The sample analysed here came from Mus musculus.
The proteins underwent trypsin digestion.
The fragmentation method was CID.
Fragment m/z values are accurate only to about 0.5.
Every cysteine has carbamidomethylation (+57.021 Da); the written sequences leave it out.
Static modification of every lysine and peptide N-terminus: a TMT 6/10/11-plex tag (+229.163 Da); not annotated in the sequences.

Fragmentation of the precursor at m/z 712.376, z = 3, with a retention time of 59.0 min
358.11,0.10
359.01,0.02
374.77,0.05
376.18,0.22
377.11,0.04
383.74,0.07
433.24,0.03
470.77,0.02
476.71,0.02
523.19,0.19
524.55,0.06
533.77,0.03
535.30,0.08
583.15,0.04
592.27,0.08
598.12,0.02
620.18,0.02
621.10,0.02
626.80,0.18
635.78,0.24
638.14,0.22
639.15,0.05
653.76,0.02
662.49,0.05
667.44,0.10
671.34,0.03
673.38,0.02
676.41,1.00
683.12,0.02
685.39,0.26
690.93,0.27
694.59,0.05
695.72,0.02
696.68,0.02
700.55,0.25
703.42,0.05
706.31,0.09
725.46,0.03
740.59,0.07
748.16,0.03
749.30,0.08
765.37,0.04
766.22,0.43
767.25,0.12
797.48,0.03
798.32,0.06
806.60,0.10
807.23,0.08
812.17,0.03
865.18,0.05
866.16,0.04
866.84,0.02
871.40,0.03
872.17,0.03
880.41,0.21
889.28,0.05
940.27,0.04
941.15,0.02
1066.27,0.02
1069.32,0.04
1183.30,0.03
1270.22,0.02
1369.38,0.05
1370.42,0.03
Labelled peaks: 376.18 y1, 523.19 y2, 638.14 y3, 766.22 y4, 383.74 y4 2+, 433.24 y5 2+, 476.71 y6 2+, 533.77 y7 2+, 598.12 y8 2+, 889.28 y13 2+, 358.11 b1, 812.17 b5, 940.27 b6, 1069.32 b7, 535.30 b7 2+, 592.27 b8 2+, 635.78 b9 2+, 685.39 b10 2+, 806.60 b12 2+, 620.18 y3-H2O, 626.80 b9-H2O 2+, 676.41 b10-H2O 2+, 871.40 b13-H2O 2+, 749.30 b11 2+ or y4-NH3, 880.41 b13 2+ or y13-H2O 2+, 706.31 precursor-H2O 3+, 359.01 b1 13C, 377.11 y1 13C, 639.15 y3 13C, 767.25 y4 13C, 941.15 b6 13C
Sequence: QPQQTQENSVQDFK
Reliability: 0.99
Modified residues: only the fixed ones; Chemical formula: C86[13C]8H149N23[15N]2O31; Backbone bonds with an ion: 10 of 13; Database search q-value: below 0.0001; Precursor neutral mass: 2134.106 Da